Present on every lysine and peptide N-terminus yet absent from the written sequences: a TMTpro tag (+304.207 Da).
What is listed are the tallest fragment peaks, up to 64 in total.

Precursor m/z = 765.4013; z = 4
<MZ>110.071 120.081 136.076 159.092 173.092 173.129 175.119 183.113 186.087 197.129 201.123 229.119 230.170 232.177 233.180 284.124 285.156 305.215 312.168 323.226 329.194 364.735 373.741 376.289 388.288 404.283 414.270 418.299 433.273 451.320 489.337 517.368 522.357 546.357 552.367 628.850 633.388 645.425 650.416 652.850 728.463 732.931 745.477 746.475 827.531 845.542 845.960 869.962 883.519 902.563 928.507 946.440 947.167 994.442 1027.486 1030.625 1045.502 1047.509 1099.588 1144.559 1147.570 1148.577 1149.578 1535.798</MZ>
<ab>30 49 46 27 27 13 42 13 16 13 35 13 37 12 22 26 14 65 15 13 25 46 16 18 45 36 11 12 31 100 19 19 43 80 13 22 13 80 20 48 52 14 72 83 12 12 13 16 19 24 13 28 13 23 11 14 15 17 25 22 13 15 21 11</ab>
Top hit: VLIDIREYWM[+15.9949]DPEGEMKPGR
Reliability: favoured, 80%
Also possible: VLIDIREYWMDPEGEM[+15.9949]KPGR - outside chance, 10%
The site of the modification is ambiguous.
Source protein: Activated RNA polymerase II transcriptional coactivator p15 (SUB1, P53999) | Location: 81-100 | Precursor neutral mass: 3057.576 Da
Fragment matches, assuming the first: 745.477: b4, 305.215: intact tag, 652.850: y9++, 136.076: Imm-Y, 175.119: y1, 404.283: b1, 159.092: Imm-W, 284.124: internal PEG, 329.194: y3, 517.368: b2, 376.289: a1, 312.168: y3-NH3

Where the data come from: Organism: Homo sapiens. Sample conditions: strain: LNCaP; material: nuclear lysate. Proteins were proteolysed with trypsin. Instrument and fragmentation method: Orbitrap Exploris 480, HCD.